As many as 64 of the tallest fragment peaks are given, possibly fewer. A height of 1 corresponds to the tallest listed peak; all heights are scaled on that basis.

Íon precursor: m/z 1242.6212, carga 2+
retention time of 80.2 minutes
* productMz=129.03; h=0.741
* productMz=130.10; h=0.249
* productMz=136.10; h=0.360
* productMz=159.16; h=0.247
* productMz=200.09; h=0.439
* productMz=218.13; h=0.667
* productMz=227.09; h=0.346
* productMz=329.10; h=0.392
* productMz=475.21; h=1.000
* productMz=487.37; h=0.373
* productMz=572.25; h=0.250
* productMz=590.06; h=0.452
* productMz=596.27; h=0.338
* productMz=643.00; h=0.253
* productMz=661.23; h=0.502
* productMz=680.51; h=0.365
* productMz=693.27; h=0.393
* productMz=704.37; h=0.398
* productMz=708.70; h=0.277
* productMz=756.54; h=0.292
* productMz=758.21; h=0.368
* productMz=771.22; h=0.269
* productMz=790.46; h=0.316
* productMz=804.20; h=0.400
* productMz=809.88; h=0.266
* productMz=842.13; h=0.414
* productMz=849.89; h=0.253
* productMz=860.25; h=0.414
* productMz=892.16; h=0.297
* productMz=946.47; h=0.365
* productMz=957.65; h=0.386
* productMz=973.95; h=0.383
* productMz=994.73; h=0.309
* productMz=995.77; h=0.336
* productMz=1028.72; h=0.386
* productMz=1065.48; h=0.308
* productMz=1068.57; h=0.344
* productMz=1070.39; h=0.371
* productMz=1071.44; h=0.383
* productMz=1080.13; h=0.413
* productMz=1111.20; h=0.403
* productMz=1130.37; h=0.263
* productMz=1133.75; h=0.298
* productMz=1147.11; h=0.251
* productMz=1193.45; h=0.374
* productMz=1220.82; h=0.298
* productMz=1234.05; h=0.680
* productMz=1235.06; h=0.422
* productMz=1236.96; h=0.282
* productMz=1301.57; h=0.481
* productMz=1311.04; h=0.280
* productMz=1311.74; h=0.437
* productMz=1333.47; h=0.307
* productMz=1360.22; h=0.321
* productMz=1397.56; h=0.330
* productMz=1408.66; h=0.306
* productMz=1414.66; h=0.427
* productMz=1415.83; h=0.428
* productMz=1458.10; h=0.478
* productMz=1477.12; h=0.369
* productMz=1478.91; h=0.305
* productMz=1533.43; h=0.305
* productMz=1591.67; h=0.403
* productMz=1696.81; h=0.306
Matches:
1. YLYVDRNYVNNPLAQADWAAK (highly likely)
Monoisotopic mass: 2483.2234 Da
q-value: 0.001
Residues the ladder does not order: Y1-V4, D5-Y8, V9-N11, A14-Q15, A16-D17, W18-A19, A20-K21
Peak labels: y2 +AK (218.13), y4 +WA (475.21), y6 +AD (661.23), y8 +AQ (860.25), y13 (1397.56), y17²⁺ (973.95), b11 (1414.66), b12²⁺ +P (756.54), y1-H2O (129.03), y2-H2O (200.09), y5-H2O (572.25), y10 or b8-NH3 (1070.39), Imm-W (159.16), b11 13C (1415.83)

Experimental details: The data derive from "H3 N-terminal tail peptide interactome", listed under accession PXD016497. Organism: Xenopus laevis. The sample: material: egg extract; extract: biotinylated H3.3 N-terminal tail peptide pull-down, streptavidin beads. Enzymatic digestion was performed using trypsin. Acquisition details: instrument Orbitrap Fusion, fragmentation HCD. The fragment scans are low resolution (about ±0.5 m/z).